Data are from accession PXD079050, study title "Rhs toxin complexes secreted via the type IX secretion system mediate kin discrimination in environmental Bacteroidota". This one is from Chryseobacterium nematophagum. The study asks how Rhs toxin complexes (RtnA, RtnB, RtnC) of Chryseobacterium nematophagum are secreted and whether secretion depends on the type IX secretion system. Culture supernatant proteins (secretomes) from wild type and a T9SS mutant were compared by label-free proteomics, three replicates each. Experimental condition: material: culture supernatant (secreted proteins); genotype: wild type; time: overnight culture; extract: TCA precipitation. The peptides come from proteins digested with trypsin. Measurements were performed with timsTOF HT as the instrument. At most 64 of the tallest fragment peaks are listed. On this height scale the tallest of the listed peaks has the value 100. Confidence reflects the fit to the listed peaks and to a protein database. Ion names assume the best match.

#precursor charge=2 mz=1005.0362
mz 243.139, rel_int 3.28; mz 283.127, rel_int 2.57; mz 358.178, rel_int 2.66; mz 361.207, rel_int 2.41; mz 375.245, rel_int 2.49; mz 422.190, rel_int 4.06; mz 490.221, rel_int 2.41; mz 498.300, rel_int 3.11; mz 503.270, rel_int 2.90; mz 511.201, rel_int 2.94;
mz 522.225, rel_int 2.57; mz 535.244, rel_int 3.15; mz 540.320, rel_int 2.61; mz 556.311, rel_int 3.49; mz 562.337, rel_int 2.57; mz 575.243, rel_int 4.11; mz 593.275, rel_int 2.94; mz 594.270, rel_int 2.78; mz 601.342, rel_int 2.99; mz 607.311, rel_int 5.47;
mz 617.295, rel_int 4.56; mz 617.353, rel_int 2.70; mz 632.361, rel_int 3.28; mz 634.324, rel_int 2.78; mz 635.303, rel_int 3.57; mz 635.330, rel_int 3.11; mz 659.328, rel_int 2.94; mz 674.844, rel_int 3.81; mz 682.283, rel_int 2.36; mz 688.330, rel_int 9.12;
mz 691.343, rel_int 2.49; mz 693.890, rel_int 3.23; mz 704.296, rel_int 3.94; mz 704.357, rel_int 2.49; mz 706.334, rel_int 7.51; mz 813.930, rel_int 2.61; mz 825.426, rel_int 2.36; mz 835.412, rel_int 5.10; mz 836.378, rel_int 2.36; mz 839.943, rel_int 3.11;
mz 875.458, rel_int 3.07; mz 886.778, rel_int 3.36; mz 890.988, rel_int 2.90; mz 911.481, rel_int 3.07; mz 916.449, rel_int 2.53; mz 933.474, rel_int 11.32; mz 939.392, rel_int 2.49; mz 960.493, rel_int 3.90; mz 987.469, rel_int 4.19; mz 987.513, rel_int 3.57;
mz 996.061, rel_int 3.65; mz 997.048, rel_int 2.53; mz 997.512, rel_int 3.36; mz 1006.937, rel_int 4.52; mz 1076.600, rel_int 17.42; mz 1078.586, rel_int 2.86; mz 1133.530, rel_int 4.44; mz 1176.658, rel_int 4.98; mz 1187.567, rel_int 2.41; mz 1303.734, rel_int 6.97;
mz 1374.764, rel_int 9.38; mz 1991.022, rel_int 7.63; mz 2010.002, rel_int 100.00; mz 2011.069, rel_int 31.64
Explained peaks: 1076.600 y10, 933.474 b9, 1374.764 y13, 688.330 b7-H2O, 706.334 b7, 1303.734 y12, 607.311 a6, 617.295 b6-H2O, 987.469 b10-NH3, 635.303 b6, 243.139 b2, 632.361 y6, 875.458 y17-NH3²⁺, 916.449 b9-NH3
Top hit: IEGATYAQVAPYIADIVSK (0.90)
PTMs: none
Formula: C92H145N21O29
Calculated mass: 2008.0517 Da
Explained intensity: 24%
Bond coverage: 5 of 18
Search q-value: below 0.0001
Measured neutral mass: 2008.058 Da
Order not shown by the fragments: I1-E2, G3-Y6, Q8-V9, A10-I13, A14-K19